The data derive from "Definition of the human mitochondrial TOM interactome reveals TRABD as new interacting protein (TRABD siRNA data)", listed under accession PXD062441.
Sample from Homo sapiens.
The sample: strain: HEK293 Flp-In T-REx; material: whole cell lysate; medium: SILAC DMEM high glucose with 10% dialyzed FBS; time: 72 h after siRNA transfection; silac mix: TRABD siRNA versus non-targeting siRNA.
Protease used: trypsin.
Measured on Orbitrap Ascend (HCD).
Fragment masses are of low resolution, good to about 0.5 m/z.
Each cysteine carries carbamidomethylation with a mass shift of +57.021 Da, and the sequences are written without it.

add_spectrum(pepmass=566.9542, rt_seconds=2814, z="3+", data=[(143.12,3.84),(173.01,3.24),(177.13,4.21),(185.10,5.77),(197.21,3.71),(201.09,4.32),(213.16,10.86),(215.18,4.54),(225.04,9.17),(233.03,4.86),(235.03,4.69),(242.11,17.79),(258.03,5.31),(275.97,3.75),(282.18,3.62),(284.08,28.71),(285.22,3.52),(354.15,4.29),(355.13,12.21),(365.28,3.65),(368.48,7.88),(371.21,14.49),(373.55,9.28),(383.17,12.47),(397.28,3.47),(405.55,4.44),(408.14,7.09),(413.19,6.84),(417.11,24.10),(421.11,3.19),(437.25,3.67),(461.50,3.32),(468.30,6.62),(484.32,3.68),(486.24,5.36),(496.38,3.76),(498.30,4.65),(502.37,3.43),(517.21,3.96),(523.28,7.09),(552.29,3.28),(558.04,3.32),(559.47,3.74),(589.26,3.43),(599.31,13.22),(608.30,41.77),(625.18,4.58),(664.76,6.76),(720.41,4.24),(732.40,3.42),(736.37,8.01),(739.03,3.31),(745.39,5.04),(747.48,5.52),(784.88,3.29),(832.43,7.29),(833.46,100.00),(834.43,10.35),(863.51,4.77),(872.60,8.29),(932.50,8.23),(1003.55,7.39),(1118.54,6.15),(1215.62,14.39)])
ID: LQELPDAVPHGEMPR[Label:13C(6)15N(4)] - very high, 99%
Mods: a heavy SILAC label on R15 | Calculated monoisotopic mass: 1697.8435 Da | Precursor error: -1.6 ppm | Backbone bonds with an ion: 12 of 14 | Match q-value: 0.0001 | Source protein: DNA replication licensing factor MCM5 (MCM5, P33992) | Precursor neutral mass: 1697.841 Da | Order not fixed by the main ion series: L1-Q2, G11-E12
Fragment matches:
m/z 185.10: y1
m/z 242.11: b2
m/z 282.18: y2
m/z 354.15: b3-NH3
m/z 371.21: b3
m/z 373.55: y10 3+
m/z 413.19: y3
m/z 417.11: y7 2+
m/z 484.32: b4
m/z 502.37: y9 2+
m/z 599.31: y5
m/z 608.30: y11 2+
m/z 736.37: y6
m/z 833.46: y7
m/z 834.43: y7 isotope
m/z 932.50: y8
m/z 1003.55: y9
m/z 1118.54: y10
m/z 1215.62: y11